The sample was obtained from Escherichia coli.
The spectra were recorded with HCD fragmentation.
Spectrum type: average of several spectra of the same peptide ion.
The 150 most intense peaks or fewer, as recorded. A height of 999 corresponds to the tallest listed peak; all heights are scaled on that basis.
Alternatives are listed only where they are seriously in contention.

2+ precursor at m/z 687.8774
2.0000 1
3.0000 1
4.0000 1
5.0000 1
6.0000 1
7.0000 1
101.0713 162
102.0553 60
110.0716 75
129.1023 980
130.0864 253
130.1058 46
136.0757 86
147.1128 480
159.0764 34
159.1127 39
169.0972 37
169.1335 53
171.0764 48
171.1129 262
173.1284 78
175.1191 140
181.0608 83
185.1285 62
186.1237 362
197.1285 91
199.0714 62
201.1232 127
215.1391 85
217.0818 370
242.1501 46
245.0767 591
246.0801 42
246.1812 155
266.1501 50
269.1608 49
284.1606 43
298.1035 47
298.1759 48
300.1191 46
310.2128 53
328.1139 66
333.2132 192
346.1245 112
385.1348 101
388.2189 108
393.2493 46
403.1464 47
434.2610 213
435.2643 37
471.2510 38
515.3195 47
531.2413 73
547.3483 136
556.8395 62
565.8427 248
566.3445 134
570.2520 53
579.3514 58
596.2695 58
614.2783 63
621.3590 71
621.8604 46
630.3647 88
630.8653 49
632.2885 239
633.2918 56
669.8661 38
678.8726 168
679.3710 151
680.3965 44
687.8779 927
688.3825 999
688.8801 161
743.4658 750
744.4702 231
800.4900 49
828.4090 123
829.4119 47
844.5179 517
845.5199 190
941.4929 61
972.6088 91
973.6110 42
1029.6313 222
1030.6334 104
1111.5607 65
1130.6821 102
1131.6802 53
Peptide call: DETGKTPVLTSVK - 99%
PTMs: none
Calculated monoisotopic mass: 1373.7402 Da
Explained intensity: 85%
Backbone bonds with an ion: 11 of 12
From protein: Aspartate aminotransferase (aspC, P00509)
Species: Escherichia coli
Order not fixed by the main ion series: P7-V8
Marked peaks: 102.0553 = imm(E), 129.1023 = y1-H2O, 130.0864 = y1-NH3, 130.1058 = y1-H2O+i, 147.1128 = y1, 159.0764 = internal TG, 169.1335 = internal PV-CO, 186.1237 = internal GK, 197.1285 = internal PV, 215.1391 = internal LT, 217.0818 = a2, 245.0767 = b2, 246.0801 = b2+i, 246.1812 = y2, 298.1759 = internal TPV, 310.2128 = internal PVL, 328.1139 = b3-H2O, 333.2132 = y3, 346.1245 = b3, 385.1348 = b4-H2O, 388.2189 = internal TGKT, 403.1464 = b4, 434.2610 = y4, 435.2643 = y4+i, 471.2510 = b9(2+), 515.3195 = y10(2+), 531.2413 = b5, 547.3483 = y5, 556.8395 = y11-H2O(2+), 565.8427 = y11(2+), 566.3445 = y11(2+)+i, 614.2783 = b6-H2O, 621.3590 = y12-H2O(2+), 621.8604 = y12-H2O(2+)+i, 630.3647 = y12(2+), 630.8653 = y12(2+)+i, 632.2885 = b6, 633.2918 = b6+i, 678.8726 = prec-H2O(2+), 679.3710 = prec-H2O(2+)+i, 687.8779 = prec(2+), 688.3825 = prec(2+)+i, 688.8801 = prec(2+)+2i, 743.4658 = y7, 744.4702 = y7+i, 828.4090 = b8, 829.4119 = b8+i, 844.5179 = y8, 845.5199 = y8+i, 941.4929 = b9, 972.6088 = y9, 973.6110 = y9+i, 1029.6313 = y10, 1030.6334 = y10+i, 1111.5607 = b11-H2O, 1130.6821 = y11, 1131.6802 = y11+i